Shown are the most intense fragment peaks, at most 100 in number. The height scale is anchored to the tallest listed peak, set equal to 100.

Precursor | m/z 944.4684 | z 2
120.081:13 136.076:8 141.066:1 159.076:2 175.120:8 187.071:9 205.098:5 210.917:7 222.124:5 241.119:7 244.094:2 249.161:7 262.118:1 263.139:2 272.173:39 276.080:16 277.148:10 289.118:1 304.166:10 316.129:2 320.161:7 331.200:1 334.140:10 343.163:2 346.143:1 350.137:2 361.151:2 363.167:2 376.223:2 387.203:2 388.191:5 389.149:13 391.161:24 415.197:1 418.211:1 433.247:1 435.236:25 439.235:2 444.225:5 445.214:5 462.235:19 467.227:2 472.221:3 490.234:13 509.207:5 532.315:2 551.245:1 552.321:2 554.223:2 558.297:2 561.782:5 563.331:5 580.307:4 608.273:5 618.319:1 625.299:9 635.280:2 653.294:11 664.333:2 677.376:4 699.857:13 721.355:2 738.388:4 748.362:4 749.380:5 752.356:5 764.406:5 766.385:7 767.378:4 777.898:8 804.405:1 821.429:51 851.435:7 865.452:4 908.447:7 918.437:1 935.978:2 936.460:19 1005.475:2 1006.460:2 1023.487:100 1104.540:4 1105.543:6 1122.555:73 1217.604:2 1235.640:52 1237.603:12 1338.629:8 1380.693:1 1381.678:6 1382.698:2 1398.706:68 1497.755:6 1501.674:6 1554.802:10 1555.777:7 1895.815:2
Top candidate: GEFGVYLVSDGSNKPYR
Assignment confidence: confident, 99%
PTMs: none
Theoretical neutral mass: 1886.9163 Da
Explained intensity: 75%
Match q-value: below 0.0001
Protein match: NADH-quinone oxidoreductase subunit D (nuoD, Q57DU8)
Location: 338-354
Observed mass: 1886.922 Da
Residues whose order the peaks leave open: G1-E2, P15-Y16
Assigned peaks: 120.081 immonium F | 136.076 immonium Y | 159.076 a2 | 175.120 y1 | 187.071 b2 | 205.098 int FG | 263.139 int VY | 304.166 int FGV | 316.129 b3-H2O | 320.161 int GVY | 334.140 b3 | 363.167 a4 | 376.223 int VYL | 391.161 b4 | 418.211 y3-NH3 | 433.247 int GVYL | 435.236 y3 | 462.235 a5 | 467.227 int FGVY | 472.221 b5-H2O | 490.234 b5 | 561.782 y10^2 | 563.331 y4 | 618.319 y11^2 | 625.299 a6 | 635.280 b6-H2O | 653.294 b6 | 677.376 y5 | 699.857 y12^2 | 738.388 a7 | 748.362 b7-H2O | 749.380 y13^2 | 764.406 y6 | 766.385 b7 | 777.898 y14^2 | 804.405 y7-NH3 | 821.429 y7 | 851.435 y15^2 | 865.452 b8 | 918.437 y8-H2O | 936.460 y8 | 1005.475 y9-H2O | 1006.460 y9-NH3 | 1023.487 y9 | 1104.540 y10-H2O | 1105.543 y10-NH3 | 1122.555 y10 | 1235.640 y11 | 1380.693 y12-H2O | 1381.678 y12-NH3 | 1398.706 y12 | 1497.755 y13 | 1554.802 y14
Likely interfering peptide: C(+57.02)DIYTDVDGVYTTDPR (2+, m/z 945.42): 272.173 y2 | 389.149 b3 | 752.356 y6 | 908.447 y8 | 1501.674 y13

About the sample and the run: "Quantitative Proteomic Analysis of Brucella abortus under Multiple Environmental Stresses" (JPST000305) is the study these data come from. Organism: Brucella abortus. Recorded for this sample: strain: 104-M; material: cells. The enzyme used for digestion was trypsin. Measurements were performed with Q Exactive as the instrument.